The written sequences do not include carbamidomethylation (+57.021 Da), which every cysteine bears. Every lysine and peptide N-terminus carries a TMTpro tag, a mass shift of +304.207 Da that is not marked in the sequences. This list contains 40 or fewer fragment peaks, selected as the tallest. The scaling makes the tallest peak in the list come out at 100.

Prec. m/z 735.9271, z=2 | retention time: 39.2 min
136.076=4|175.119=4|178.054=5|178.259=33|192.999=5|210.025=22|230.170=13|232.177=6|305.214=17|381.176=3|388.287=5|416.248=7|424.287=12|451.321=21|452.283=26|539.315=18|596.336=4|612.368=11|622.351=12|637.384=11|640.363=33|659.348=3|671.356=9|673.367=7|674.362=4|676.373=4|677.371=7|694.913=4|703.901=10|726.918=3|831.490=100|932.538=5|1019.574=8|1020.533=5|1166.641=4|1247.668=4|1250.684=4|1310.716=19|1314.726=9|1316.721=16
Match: FSTPPGEK
Match probability: 99%
Modified residues: only the fixed ones | Chemical formula: C55[13C]14H109N11[15N]4O19 | Theoretical neutral mass: 1469.8375 Da | Intensity explained: 59% | Measured neutral mass: 1469.840 Da | Order not shown by the fragments: G6-E7
Annotated peaks:
- cleaved tag, 305.214
- int(PPGE), 381.176
- y5^2+, 416.248
- a1, 424.287
- y1, 451.321
- b1, 452.283
- b2, 539.315
- a3, 612.368
- b3-H2O, 622.351
- y3, 637.384
- b3, 640.363
- p-H2O^2+, 726.918
- y5, 831.490
- y6, 932.538
- y7, 1019.574
- b7, 1020.533

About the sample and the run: The origin of the sample is Mus musculus. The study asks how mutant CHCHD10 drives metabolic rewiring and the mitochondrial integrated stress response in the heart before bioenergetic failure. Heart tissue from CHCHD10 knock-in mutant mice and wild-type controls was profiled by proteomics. Recorded for this sample: material: heart. Peptides were produced with trypsin as the protease. MS instrument: Orbitrap Fusion Lumos | fragmentation: HCD.